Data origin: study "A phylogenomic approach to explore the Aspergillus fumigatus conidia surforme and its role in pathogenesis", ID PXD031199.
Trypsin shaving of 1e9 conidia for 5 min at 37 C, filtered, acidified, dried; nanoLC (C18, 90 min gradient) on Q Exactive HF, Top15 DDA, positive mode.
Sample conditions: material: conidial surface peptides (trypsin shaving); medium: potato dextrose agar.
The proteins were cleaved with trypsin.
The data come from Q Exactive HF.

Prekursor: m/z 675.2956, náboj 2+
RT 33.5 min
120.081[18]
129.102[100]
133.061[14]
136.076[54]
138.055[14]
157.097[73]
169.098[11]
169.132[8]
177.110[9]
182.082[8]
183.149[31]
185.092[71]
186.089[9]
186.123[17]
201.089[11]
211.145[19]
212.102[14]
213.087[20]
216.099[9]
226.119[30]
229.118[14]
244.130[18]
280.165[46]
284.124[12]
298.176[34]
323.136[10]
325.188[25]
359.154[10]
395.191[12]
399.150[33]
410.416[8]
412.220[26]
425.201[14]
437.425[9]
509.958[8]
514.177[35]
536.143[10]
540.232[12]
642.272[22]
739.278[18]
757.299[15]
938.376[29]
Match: SPLNPDADDKDY 0.99
Mods: none; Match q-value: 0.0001; Neutral mass: 1348.577 Da; Cleavage: one end was not made by the enzyme; Residues the ladder does not order: S1-P2, P5-D8, K10-D11
Peak annotations: 157.097 (a2); 185.092 (b2); 136.076 (Y immonium); 280.165 (b3-H2O); 514.177 (int PDADD); 298.176 (b3); 399.150 (int PDAD); 938.376 (y8); 412.220 (b4); 325.188 (int PLN); 642.272 (int PDADDK); 425.201 (y3); 284.124 (int PDA); 540.232 (y4); 395.191 (b4-NH3); 182.082 (y1)